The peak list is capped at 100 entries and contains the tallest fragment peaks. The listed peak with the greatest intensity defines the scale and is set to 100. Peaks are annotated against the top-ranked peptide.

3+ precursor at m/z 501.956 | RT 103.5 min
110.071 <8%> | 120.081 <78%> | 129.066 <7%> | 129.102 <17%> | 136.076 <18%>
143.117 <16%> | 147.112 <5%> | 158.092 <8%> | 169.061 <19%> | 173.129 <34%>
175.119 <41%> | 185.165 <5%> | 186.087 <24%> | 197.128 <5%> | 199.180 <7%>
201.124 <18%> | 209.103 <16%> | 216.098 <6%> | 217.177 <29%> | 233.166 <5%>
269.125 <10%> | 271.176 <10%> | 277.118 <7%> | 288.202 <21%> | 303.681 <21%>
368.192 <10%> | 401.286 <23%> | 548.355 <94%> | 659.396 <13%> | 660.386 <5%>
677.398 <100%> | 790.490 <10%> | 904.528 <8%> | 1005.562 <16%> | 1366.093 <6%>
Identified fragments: 175.12 (y(1)) | 288.20 (y(2)) | 401.29 (y(3)) | 548.36 (y(4)) | 677.40 (y(5)) | 904.53 (y(7)) | 186.09 (b(2)) | 271.18 (y(2)-17) | 169.06 (b(2)-17) | 269.13 (b(3)-18) | 368.19 (b(4)-18) | 158.09 (a(2)) | 173.13 (internal TV-28) | 201.12 (internal TV) | 216.10 (internal TN) | 277.12 (internal EF) | 120.08 (immonium F)
Proposed peptide: GQTVITNIEFILR
Probability correct: 99%
Mods: none
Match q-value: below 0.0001
Taxon: Streptococcus mutans

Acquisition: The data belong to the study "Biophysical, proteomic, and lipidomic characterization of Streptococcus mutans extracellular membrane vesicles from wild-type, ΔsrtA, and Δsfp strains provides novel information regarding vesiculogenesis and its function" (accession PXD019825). The sample derives from Streptococcus mutans serotype C. Experimental condition: material: cytoplasmic membrane; medium: Terleckyj defined medium; genotype: wild type. The protein sample was treated with trypsin for digestion. The instrument used was Q Exactive HF.